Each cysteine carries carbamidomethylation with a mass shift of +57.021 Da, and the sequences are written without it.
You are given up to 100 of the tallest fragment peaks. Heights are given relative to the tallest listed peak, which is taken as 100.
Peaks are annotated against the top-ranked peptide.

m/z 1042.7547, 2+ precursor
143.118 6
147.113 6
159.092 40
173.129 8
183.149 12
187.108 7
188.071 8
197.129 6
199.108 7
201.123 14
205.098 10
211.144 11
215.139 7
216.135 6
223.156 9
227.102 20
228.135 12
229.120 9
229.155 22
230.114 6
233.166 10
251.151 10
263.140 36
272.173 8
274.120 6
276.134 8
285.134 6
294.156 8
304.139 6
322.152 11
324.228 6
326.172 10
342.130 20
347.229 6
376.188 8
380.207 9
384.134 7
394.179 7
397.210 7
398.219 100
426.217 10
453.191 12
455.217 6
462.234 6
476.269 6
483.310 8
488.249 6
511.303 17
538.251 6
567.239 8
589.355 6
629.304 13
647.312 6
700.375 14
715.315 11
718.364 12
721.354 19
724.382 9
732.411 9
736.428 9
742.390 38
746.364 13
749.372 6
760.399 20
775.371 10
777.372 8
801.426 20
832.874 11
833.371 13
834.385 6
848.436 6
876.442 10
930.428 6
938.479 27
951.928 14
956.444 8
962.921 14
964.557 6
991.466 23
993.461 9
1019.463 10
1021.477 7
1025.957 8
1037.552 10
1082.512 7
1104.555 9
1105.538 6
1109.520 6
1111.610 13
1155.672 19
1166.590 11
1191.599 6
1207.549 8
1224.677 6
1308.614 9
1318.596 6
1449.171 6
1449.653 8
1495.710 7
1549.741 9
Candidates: none found

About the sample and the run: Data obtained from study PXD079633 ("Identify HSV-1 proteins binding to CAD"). The material is from Homo sapiens. Conditions of this sample: strain: HEK293T; material: cell lysate; genotype: overexpression of Flag-tagged CAD; treatment: HSV-1 infection. The proteins had been digested by trypsin. Peptides were fragmented with HCD and the spectra were recorded on Q Exactive.